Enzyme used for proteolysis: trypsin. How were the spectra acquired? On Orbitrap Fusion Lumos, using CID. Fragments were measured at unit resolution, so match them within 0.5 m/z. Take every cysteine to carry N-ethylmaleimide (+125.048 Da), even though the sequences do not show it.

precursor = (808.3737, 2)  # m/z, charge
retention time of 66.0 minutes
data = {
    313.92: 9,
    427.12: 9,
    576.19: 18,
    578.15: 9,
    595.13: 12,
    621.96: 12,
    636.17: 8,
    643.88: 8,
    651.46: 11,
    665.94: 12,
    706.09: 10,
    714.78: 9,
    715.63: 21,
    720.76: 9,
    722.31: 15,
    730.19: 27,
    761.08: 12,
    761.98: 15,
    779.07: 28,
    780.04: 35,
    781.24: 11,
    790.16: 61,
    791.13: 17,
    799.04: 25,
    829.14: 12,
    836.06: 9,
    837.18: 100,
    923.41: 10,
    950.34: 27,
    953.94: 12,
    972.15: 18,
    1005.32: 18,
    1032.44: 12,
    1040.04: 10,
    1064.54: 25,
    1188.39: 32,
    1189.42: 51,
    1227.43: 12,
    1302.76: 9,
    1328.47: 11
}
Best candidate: TADTYNIGGFNEWK (99%)
Modified residues: none
Calculated monoisotopic mass: 1614.7314 Da
Bonds covered: 8 of 13
Assignments: 576.19 y4 | 780.04 y6 | 837.18 y7 | 950.34 y8 | 1064.54 y9 | 1227.43 y10 | 1328.47 y11 | 722.31 y12++ | 665.94 b6 | 779.07 b7 | 836.06 b8 | 706.09 y5-NH3 | 761.08 b7-H2O | 799.04 precursor-H2O++